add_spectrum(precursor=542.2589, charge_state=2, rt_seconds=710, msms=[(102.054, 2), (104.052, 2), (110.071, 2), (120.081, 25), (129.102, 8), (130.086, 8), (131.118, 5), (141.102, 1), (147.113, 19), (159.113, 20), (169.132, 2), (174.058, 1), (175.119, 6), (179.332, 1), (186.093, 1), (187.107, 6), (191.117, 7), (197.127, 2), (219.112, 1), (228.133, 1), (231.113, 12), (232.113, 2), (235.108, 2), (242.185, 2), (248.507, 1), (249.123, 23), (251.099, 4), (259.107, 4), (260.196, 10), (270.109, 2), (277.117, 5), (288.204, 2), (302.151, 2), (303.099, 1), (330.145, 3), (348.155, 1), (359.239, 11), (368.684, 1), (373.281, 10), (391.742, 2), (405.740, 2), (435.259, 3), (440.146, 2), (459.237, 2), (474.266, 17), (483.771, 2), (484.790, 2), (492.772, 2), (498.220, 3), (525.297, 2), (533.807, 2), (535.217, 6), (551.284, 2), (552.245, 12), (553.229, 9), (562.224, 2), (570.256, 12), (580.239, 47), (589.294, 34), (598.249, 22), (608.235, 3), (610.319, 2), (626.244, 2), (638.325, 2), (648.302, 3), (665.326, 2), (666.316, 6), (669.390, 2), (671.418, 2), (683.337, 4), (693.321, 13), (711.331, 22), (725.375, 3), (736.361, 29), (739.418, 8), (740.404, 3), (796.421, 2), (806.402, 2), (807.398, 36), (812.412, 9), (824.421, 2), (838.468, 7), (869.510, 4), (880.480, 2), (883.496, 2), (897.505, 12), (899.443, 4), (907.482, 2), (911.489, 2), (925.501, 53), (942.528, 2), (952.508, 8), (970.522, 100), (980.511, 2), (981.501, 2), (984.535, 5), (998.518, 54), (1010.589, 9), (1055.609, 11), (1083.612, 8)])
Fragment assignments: 175.12 -> y1 +R | 288.20 -> y2 +L | 359.24 -> y3 +A | 474.27 -> y4 +D | 589.29 -> y5 +D | 736.36 -> y6 +F | 368.68 -> y6^2 | 807.40 -> y7 +A | 277.12 -> b2 +EF | 348.16 -> b3 +A | 259.11 -> b2-18 | 330.15 -> b3-18 | 102.05 -> a1 | 249.12 -> a2 | 120.08 -> Imm-F
Proposed peptides:
1) EFAFDDALR | firm, 99%
Modifications: none | Precursor error: -0.0 ppm | Matched intensity: 23% | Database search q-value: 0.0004 | Order not fixed by the main ion series: E1-F2

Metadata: Proteins were digested with trypsin. Measurements were performed with Orbitrap Fusion Lumos as the instrument.